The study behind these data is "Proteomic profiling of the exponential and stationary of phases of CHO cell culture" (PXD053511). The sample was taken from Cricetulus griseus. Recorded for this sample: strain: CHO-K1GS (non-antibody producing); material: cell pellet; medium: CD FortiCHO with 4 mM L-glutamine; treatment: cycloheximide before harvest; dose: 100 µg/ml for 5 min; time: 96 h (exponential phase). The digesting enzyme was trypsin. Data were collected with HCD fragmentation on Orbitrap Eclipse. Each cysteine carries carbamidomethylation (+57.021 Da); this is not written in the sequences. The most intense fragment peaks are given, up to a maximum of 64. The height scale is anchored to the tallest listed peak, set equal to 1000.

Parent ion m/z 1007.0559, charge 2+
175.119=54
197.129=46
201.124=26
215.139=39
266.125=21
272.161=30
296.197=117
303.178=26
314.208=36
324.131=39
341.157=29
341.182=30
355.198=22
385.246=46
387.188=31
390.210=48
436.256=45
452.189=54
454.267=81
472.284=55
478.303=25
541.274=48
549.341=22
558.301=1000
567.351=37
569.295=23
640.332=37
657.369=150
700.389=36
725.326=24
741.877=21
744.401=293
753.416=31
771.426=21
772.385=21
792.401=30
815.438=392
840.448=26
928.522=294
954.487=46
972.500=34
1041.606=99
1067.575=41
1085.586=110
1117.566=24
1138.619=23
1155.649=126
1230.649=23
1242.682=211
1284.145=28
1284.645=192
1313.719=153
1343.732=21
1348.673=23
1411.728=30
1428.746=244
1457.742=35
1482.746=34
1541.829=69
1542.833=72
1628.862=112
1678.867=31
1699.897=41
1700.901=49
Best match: ITVASLDASNLLASVPASQR (firm, 99%)
PTMs: none
Theoretical neutral mass: 2012.0902 Da
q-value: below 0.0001
Precursor neutral mass: 2012.097 Da
Fragment matches:
ion	m/z
y5+	558.301
y8+	815.438
y9+	928.522
y7+	744.401
y14+	1428.746
y12+	1242.682
y13+	1313.719
y6+	657.369
y11+	1155.649
b3-H2O+	296.197
y16+	1628.862
b11+	1085.586
y10+	1041.606
b5-H2O+	454.267
y15+ iso1	1542.833
y15+	1541.829
y1+	175.119
y17+ iso1	1700.901
y3+	390.210
y5-NH3+	541.274
b10-H2O+	954.487
b2-H2O+	197.129
b4+	385.246
b11-H2O+	1067.575
y17+	1699.897
b2+	215.139
b6-H2O+	567.351
b7+	700.389
b3+	314.208
b10+	972.500
b8-H2O+	753.416
int(ASLD)	387.188
int(TVA)	272.161
y14-NH3+	1411.728
int(TV)	201.124
b9-H2O+	840.448
y2+	303.178
y11-NH3+	1138.619
int(ASVP)	355.198
b8+	771.426
Probably co-isolated: HIADLAGNPEVILPVPAFNVINGGSHAGNK/3 at m/z 1007.87, with b8+ 792.401, b11+ 1117.566, b12+ 1230.649, b13+ 1343.732, y15+ 1482.746, y17+ 1678.867